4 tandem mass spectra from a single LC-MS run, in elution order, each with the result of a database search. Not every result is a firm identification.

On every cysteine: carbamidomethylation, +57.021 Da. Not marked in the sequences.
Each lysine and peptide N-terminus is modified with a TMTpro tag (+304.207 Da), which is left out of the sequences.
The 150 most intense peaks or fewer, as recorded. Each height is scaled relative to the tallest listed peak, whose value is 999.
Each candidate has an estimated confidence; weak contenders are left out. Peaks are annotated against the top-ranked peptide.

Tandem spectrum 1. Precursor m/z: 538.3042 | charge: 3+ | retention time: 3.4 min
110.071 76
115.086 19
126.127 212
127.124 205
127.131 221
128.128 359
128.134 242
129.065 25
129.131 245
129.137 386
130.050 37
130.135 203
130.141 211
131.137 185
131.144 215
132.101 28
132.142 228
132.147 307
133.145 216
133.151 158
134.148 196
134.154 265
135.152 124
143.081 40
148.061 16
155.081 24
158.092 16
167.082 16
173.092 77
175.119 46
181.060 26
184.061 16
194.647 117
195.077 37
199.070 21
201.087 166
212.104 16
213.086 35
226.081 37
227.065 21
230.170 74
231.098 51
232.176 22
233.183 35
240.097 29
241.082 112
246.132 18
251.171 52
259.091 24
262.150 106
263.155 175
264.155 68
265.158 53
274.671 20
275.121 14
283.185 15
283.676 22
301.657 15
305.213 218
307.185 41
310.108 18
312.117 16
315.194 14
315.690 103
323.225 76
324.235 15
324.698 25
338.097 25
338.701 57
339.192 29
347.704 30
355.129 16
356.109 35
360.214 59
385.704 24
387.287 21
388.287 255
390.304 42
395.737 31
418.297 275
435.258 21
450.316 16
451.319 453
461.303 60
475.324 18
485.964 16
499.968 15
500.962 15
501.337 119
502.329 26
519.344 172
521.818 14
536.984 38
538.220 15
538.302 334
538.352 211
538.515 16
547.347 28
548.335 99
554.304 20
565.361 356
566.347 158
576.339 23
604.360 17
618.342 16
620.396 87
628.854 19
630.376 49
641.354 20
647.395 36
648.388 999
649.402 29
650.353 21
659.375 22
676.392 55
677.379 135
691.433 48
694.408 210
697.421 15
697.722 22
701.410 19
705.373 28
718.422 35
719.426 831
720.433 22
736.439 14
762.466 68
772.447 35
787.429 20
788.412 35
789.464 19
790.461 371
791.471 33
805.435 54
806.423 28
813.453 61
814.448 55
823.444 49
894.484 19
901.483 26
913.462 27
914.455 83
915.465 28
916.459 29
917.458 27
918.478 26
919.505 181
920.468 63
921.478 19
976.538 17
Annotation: 451.319 is y1; 566.347 is y2; 283.676 is y2^2+; 694.408 is y3; 347.704 is y3^2+; 823.444 is y4; 894.484 is y5; 418.297 is b1; 519.344 is b2; 648.388 is b3; 719.426 is b4; 790.461 is b5; 919.505 is b6; 548.335 is y2-18; 676.392 is y3-18; 677.379 is y3-17; 339.192 is y3-17^2+; 805.435 is y4-18; 806.423 is y4-17; 501.337 is b2-18; 630.376 is b3-18; 701.410 is b4-18; 772.447 is b5-18; 390.304 is a1; 620.396 is a3; 691.433 is a4; 762.466 is a5; 538.302 is precursor^3+; 115.086 is int(AA-28); 143.081 is int(AA); 173.092 is int(EA-28); 201.087 is int(EA); 213.086 is int(TE-18); 231.098 is int(TE); 305.213 is intact tag; 126.127 is reporter ion; 127.124 is reporter ion; 127.131 is reporter ion; 128.128 is reporter ion; 128.134 is reporter ion; 129.131 is reporter ion; 129.137 is reporter ion; 130.135 is reporter ion; 130.141 is reporter ion; 131.137 is reporter ion; 131.144 is reporter ion; 132.142 is reporter ion; 132.147 is reporter ion; 133.145 is reporter ion; 133.151 is reporter ion; 134.148 is reporter ion; 134.154 is reporter ion; 135.152 is reporter ion; 720.433 is b4 iso1; 791.471 is b5 iso1
First choice: LTEAAEQN(+0.98)K [likely]; or LTEAAEQ(+0.98)NK [unlikely]
Source protein: Neurofilament medium polypeptide (NEFM, P07197)

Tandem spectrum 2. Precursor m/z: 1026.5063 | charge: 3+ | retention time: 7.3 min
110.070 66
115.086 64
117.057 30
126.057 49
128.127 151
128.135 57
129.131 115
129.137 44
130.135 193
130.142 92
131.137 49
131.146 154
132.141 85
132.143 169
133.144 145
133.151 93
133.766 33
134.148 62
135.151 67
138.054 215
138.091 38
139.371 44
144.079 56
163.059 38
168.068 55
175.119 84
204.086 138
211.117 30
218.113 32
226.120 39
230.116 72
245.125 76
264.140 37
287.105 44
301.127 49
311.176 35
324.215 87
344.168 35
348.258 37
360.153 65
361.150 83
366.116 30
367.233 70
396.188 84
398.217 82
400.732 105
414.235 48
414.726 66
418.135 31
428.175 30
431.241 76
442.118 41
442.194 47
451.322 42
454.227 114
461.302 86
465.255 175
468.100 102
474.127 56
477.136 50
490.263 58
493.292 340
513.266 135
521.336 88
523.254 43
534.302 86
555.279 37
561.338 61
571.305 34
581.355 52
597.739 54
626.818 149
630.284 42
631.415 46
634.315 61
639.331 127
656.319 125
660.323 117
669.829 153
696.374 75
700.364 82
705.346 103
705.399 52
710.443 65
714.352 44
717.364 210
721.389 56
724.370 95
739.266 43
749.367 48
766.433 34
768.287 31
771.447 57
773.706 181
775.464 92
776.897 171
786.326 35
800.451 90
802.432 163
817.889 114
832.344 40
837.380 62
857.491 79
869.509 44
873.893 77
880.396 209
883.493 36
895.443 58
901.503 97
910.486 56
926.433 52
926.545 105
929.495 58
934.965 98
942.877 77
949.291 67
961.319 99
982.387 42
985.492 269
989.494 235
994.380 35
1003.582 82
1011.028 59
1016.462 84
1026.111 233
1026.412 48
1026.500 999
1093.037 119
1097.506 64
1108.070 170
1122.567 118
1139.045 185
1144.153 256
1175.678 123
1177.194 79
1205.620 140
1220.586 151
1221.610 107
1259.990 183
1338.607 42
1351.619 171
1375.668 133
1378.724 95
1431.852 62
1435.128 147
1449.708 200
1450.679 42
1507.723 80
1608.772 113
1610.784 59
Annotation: 175.119 is y1; 895.443 is y8; 1122.567 is y10; 1351.619 is y13; 1450.679 is y14; 1507.723 is y15; 1608.772 is y16; 493.292 is b2; 414.726 is b5^2+; 929.495 is b6; 465.255 is b6^2+; 245.125 is y2-17; 230.116 is y4-18^2+; 749.367 is y7-17; 626.818 is b9-17^2+; 669.829 is b10-18^2+; 776.897 is b12-18^2+; 1610.784 is b13-17; 901.503 is a6; 110.070 is immonium H; 128.127 is reporter ion; 128.135 is reporter ion; 129.131 is reporter ion; 129.137 is reporter ion; 130.135 is reporter ion; 130.142 is reporter ion; 131.137 is reporter ion; 131.146 is reporter ion; 132.141 is reporter ion; 132.143 is reporter ion; 133.144 is reporter ion; 133.151 is reporter ion; 134.148 is reporter ion; 135.151 is reporter ion
First choice: STPTHTPQDSLTGVGGDVQEAFAQSSR [likely]

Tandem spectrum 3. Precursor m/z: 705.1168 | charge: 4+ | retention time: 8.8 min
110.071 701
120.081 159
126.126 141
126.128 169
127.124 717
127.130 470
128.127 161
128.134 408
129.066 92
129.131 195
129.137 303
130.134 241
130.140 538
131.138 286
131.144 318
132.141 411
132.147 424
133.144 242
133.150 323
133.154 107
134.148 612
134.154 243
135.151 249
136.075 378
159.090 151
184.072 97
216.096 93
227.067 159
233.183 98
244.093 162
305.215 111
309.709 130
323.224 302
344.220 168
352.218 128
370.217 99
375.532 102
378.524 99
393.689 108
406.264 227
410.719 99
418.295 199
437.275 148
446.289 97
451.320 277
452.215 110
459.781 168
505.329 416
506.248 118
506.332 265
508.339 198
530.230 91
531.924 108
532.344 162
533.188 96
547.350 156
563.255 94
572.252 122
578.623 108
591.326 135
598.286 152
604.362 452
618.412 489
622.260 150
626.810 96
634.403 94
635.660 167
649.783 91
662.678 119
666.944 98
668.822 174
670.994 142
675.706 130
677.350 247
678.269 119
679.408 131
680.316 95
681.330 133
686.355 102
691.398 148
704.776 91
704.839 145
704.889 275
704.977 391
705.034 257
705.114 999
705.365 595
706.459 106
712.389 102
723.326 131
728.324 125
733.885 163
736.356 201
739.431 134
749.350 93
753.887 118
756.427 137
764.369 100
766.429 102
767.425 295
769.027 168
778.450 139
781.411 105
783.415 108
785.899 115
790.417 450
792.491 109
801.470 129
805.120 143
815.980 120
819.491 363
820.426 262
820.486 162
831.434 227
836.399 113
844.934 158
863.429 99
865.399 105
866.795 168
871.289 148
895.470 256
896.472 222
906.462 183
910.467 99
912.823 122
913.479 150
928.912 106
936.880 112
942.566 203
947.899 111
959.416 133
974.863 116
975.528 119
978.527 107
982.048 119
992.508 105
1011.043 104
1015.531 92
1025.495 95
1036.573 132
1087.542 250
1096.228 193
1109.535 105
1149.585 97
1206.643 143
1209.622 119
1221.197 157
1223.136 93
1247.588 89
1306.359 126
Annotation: 451.320 is y1; 508.339 is y2; 679.408 is y4; 792.491 is y5; 626.810 is y9^2+; 677.350 is y10^2+; 733.885 is y11^2+; 790.417 is y12^2+; 418.295 is b1; 547.350 is b2; 604.362 is b3; 767.425 is b4; 668.822 is y10-17^2+; 781.411 is y12-18^2+; 831.434 is y13-17^2+; 895.470 is y14-17^2+; 739.431 is a4; 705.114 is precursor^4+; 110.071 is immonium H; 136.075 is immonium Y; 305.215 is intact tag; 126.126 is reporter ion; 126.128 is reporter ion; 127.124 is reporter ion; 127.130 is reporter ion; 128.127 is reporter ion; 128.134 is reporter ion; 129.131 is reporter ion; 129.137 is reporter ion; 130.134 is reporter ion; 130.140 is reporter ion; 131.138 is reporter ion; 131.144 is reporter ion; 132.141 is reporter ion; 132.147 is reporter ion; 133.144 is reporter ion; 133.150 is reporter ion; 133.154 is reporter ion; 134.148 is reporter ion; 134.154 is reporter ion; 135.151 is reporter ion; 705.365 is precursor^4+ iso1
First choice: IEGYEDQVLITEHGDLGNGK + a sodium ion in place of a proton (+21.982 Da) (site open) [probable]
Source protein: F-actin-capping protein subunit alpha-2 (CAPZA2, P47755)

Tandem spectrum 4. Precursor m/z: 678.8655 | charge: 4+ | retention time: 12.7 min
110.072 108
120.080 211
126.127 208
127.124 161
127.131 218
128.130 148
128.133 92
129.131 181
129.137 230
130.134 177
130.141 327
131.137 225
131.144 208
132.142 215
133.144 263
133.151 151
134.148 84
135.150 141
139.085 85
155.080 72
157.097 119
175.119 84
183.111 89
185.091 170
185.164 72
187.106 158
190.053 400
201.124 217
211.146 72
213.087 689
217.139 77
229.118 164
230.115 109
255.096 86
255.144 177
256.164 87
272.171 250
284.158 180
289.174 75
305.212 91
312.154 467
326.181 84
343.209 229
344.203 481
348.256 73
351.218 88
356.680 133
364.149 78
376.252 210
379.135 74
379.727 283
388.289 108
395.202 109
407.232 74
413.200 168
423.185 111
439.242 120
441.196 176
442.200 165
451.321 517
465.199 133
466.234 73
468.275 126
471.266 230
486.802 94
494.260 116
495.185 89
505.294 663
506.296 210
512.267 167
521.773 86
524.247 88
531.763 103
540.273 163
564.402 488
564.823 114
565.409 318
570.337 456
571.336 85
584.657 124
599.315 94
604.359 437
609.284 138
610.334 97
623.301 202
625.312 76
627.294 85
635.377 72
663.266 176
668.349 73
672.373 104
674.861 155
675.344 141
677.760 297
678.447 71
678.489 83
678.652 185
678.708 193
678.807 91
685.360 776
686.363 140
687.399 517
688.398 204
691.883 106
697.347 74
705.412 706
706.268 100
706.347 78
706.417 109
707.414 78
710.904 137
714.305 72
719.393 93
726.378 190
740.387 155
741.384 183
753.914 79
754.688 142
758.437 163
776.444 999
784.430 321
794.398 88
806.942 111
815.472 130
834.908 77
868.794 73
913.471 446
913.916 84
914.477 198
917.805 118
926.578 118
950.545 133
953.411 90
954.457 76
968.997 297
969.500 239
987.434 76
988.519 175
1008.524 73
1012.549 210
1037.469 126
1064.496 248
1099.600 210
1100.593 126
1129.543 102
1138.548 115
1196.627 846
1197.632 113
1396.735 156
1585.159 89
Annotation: 175.119 is y1; 272.171 is y2; 343.209 is y3; 471.266 is y4; 570.337 is y5; 685.360 is y6; 784.430 is y7; 913.471 is y8; 1012.549 is y9; 1196.627 is y11; 1396.735 is y13; 376.252 is b1; 505.294 is b2; 604.359 is b3; 705.412 is b4; 776.444 is b5; 988.519 is b7; 255.144 is y2-17; 326.181 is y3-17; 687.399 is b4-18; 758.437 is b5-18; 348.256 is a1; 284.158 is int(PSV); 312.154 is int(PDV); 413.200 is int(PSVE); 441.196 is int(PDVE); 512.267 is int(PSVEV); 627.294 is int(PDVEVS); 305.212 is intact tag; 126.127 is reporter ion; 127.124 is reporter ion; 127.131 is reporter ion; 128.130 is reporter ion; 128.133 is reporter ion; 129.131 is reporter ion; 129.137 is reporter ion; 130.134 is reporter ion; 130.141 is reporter ion; 131.137 is reporter ion; 131.144 is reporter ion; 132.142 is reporter ion; 133.144 is reporter ion; 133.151 is reporter ion; 134.148 is reporter ion; 135.150 is reporter ion; 506.296 is b2 iso1; 571.336 is y5 iso1; 686.363 is y6 iso1; 688.398 is b4-18 iso1; 706.417 is b4 iso1; 707.414 is b4 iso2; 914.477 is y8 iso1; 1197.632 is y11 iso1
First choice: AEVTAPDVEVSLPSVEVDVQAPR at M+1 [confident]
Theoretical neutral mass: 2710.4350 Da; Intensity explained: 50%; Source protein: Protein AHNAK2 (AHNAK2, Q8IVF2); Order not fixed by the main ion series: P6-D7, V8-V10, S11-L12, P13-S14

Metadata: Sample origin: Homo sapiens. Digestion was done with trypsin. The instrument in this experiment was Orbitrap Astral; ions were fragmented by HCD.